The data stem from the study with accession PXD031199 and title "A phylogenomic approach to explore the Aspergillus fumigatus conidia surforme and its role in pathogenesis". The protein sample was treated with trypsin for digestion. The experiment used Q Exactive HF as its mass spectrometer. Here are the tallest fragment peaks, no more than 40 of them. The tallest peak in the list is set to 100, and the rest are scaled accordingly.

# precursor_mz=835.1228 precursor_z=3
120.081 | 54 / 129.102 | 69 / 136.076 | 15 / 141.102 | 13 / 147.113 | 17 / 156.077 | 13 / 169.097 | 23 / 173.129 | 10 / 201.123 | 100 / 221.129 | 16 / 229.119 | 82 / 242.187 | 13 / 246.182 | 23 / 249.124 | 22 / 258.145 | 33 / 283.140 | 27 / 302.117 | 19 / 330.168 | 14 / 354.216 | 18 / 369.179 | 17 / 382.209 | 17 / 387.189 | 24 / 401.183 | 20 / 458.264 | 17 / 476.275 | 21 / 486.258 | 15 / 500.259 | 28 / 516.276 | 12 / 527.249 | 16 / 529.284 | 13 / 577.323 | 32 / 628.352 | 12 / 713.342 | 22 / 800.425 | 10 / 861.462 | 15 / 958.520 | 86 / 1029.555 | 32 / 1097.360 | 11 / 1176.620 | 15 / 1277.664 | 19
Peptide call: VETGVIKPGM(ox)VVTFAPANVTTEVK - very strong
PTMs: oxidation on M10
Monoisotopic mass: 2502.3404 Da
Precursor error: +2.5 ppm
Explained intensity: 83%
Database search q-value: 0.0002
Neutral mass: 2502.347 Da
Fragment matches: 201.123 -> a2, 958.520 -> y9, 229.119 -> b2, 129.102 -> y1-H2O, 120.081 -> imm(F), 258.145 -> internal-TGV, 577.323 -> y5, 1029.555 -> y10, 283.140 -> internal-PAN, 387.189 -> b4, 246.182 -> y2, 169.097 -> internal-AP, 249.124 -> internal-TF, 476.275 -> y4, 401.183 -> internal-PGM(ox)V, 302.117 -> internal-PGM(ox), 1277.664 -> y12, 458.264 -> y4-H2O, 369.179 -> b4-H2O, 147.113 -> y1, 382.209 -> internal-PANV, 221.129 -> internal-TF-CO, 486.258 -> b5, 1176.620 -> y11, 861.462 -> y8, 330.168 -> b3, 141.102 -> internal-AP-CO, 242.187 -> internal-IK